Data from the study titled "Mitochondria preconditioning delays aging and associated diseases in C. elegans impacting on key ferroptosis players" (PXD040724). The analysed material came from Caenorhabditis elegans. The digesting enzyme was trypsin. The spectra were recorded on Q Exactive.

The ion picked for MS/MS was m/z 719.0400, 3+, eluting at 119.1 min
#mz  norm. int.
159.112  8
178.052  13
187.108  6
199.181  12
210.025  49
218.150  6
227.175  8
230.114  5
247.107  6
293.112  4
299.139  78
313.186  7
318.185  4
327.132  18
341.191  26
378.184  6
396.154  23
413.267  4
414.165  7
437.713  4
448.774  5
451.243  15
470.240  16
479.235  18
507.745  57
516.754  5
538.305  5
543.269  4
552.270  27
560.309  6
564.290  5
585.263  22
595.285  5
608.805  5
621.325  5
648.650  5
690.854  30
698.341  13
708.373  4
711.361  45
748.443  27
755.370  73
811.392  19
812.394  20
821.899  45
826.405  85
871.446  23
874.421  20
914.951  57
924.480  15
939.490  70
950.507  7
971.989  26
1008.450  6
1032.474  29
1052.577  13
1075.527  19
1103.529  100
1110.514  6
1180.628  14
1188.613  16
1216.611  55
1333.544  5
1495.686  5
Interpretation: RFFPYYTGAILAGIDEHGK
Chance of being right: 0.99
Not ruled out: n/a
Chemical formula: C102H147N25O27
Calculated mass: 2154.0898 Da
Intensity explained: 66%
Bond coverage: 13 of 18
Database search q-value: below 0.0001
Protein match: Proteasome subunit beta type-1 (pbs-6, P34286)
Protein's organism: Caenorhabditis elegans
Stretches of unproven order: R1-F3, P4-Y5, H17-K19
Assigned peaks: {"y2-NH3": 187.108, "internal-IL-CO": 199.181, "internal-IL": 227.175, "internal-TGA": 230.114, "internal-YY-CO": 299.139, "internal-YY": 327.132, "y3": 341.191, "y7(2+)": 378.184, "b6(2+)": 437.713, "b3": 451.243, "y4": 470.240, "b7-H2O(2+)": 479.235, "b8-H2O(2+)": 507.745, "b8(2+)": 516.754, "b9-H2O(2+)": 543.269, "b9(2+)": 552.270, "y5": 585.263, "b10(2+)": 608.805, "y6": 698.341, "b5": 711.361, "y7": 755.370, "y8": 826.405, "b6": 874.421, "y9": 939.490, "b8": 1032.474, "y10": 1052.577, "a9": 1075.527, "b9": 1103.529, "y12": 1180.628, "a10": 1188.613, "b10": 1216.611}